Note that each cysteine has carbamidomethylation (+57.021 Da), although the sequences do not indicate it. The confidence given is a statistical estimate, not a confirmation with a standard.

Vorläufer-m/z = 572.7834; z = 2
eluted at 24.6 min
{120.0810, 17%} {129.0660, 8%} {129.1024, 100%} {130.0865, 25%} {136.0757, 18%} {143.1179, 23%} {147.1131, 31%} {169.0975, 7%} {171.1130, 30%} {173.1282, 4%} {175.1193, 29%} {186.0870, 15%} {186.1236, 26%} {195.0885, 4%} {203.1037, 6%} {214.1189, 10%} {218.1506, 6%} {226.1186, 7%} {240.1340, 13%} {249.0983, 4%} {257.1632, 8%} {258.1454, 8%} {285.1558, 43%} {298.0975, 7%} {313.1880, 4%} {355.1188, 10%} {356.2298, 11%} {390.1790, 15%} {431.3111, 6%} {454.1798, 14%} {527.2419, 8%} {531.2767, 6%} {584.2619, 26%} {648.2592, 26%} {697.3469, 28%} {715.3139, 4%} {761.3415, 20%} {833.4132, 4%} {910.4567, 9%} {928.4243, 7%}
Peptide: VANVIGHCM(ox)K
Estimated confidence: 99%
Lower-ranked matches: none found
Elemental formula: C47H81N15O14S2; Precursor error: -0.6 ppm; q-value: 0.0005; Measured neutral mass: 1143.552 Da; Residues the ladder does not order: V1-A2, G6-H7, C8-M9
Fragment assignments:
y1-H2O+: 129.1024
b3+: 285.1558
y1+: 147.1131
b2+: 171.1130
y6-CH4SO+: 697.3469
y5+: 648.2592
y5-CH4SO+: 584.2619
y1-NH3+: 130.0865
a2+: 143.1179
y6+: 761.3415
y3-CH4SO+: 390.1790
y3+: 454.1798
int(GHC): 355.1188
y8-CH4SO+: 910.4567
y4-CH4SO+: 527.2419
a3+: 257.1632
b8-H2O+: 833.4132

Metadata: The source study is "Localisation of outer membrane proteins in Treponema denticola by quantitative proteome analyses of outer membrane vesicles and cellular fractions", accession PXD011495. The sample comes from Treponema denticola ATCC 35405. Recorded for this sample: strain: ATCC 35405. The sample was digested using trypsin. Data acquired on Q Exactive.